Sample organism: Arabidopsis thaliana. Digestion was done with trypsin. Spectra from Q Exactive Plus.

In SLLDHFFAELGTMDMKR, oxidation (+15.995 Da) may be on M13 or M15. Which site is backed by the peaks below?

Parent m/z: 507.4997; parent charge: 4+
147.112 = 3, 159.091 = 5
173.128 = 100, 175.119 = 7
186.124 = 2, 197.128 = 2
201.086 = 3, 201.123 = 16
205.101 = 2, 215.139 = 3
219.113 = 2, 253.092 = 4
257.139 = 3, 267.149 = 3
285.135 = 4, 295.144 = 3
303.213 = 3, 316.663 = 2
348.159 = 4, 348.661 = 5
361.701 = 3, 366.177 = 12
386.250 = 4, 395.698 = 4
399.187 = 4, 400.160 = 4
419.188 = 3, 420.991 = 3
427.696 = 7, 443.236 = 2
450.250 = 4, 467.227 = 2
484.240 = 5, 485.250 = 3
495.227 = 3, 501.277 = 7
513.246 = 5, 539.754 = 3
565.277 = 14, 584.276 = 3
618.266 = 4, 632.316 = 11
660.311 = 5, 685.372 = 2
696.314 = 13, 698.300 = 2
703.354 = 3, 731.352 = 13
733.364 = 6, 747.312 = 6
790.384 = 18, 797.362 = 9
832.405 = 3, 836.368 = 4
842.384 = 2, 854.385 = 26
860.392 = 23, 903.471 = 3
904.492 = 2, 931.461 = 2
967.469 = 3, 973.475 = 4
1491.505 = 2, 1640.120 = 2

Assigned site M15: SLLDHFFAELGTMDM[Oxidation]KR. The ion evidence from y3 at 450.250 and y4 at 565.277 matches a modified M15 and not a modification on M13.

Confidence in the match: 0.99
Peak identities:
175.119 → y1
303.213 → y2
450.250 → y3
565.277 → y4
696.314 → y5
348.661 → y5^2+
797.362 → y6
399.187 → y6^2+
854.385 → y7
427.696 → y7^2+
967.469 → y8
484.240 → y8^2+
366.177 → y9^3+
584.276 → y10^2+
731.352 → y12^2+
201.123 → b2
931.461 → b8
386.250 → y3-CH4SO
501.277 → y4-CH4SO
632.316 → y5-CH4SO
316.663 → y5-CH4SO^2+
733.364 → y6-CH4SO
790.384 → y7-CH4SO
836.368 → y7-H2O
395.698 → y7-CH4SO^2+
419.188 → y7-NH3^2+
539.754 → y9-H2O^2+
173.128 → a2
903.471 → a8
201.086 → internal AE
219.113 → internal FA
253.092 → internal DH
257.139 → internal HF-CO
267.149 → internal FF-CO
285.135 → internal HF
295.144 → internal FF
400.160 → internal DHF
495.227 → internal FFAE
513.246 → internal LDHF